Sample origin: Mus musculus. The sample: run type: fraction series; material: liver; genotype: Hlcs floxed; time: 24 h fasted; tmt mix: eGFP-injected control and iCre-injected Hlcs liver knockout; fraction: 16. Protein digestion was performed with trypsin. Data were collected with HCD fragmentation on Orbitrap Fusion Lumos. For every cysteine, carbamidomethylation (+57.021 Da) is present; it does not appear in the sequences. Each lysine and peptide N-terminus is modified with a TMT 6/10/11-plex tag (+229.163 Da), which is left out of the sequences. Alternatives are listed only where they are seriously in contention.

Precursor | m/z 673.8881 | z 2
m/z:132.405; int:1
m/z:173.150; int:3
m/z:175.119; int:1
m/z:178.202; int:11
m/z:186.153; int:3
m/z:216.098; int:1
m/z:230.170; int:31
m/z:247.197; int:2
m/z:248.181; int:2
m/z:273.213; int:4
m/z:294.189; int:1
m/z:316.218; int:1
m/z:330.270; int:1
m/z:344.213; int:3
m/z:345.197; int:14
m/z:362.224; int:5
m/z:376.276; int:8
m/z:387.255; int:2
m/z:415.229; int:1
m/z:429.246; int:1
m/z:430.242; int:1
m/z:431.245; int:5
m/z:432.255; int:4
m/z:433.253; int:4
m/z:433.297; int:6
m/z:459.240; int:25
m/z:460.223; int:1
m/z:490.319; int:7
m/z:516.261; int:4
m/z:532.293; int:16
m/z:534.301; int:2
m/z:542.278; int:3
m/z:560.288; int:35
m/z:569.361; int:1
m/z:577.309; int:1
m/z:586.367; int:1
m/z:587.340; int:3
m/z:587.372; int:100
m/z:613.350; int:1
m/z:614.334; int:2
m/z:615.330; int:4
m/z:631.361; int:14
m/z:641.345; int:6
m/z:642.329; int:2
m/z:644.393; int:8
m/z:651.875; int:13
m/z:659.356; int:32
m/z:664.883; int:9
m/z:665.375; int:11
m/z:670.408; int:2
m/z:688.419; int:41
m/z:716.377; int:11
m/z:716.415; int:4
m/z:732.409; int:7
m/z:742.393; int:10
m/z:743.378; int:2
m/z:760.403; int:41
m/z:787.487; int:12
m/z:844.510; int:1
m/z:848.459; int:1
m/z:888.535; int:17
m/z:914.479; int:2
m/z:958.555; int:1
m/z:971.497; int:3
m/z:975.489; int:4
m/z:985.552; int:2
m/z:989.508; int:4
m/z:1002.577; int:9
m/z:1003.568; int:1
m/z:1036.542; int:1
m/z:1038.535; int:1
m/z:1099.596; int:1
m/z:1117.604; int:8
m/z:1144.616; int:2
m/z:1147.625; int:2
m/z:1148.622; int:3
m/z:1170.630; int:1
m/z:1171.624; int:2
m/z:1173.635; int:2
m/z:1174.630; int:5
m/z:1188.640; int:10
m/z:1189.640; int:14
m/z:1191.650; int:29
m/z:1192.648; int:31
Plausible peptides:
1. NLSSEPNK, fair
Fragment matches: 230.170 [whole tag] | 316.218 [a1] | 344.213 [b1] | 376.276 [y1] | 490.319 [y2] | 569.361 [y3-H2O] | 587.372 [y3] | 613.350 [b4-H2O] | 614.334 [b4-NH3] | 631.361 [b4] | 664.883 [prec-H2O^2] | 665.375 [prec-NH3^2] | 716.415 [y4] | 732.409 [a5] | 742.393 [b5-H2O] | 743.378 [b5-NH3] | 760.403 [b5] | 971.497 [b7] | 985.552 [y7-H2O] | 1003.568 [y7]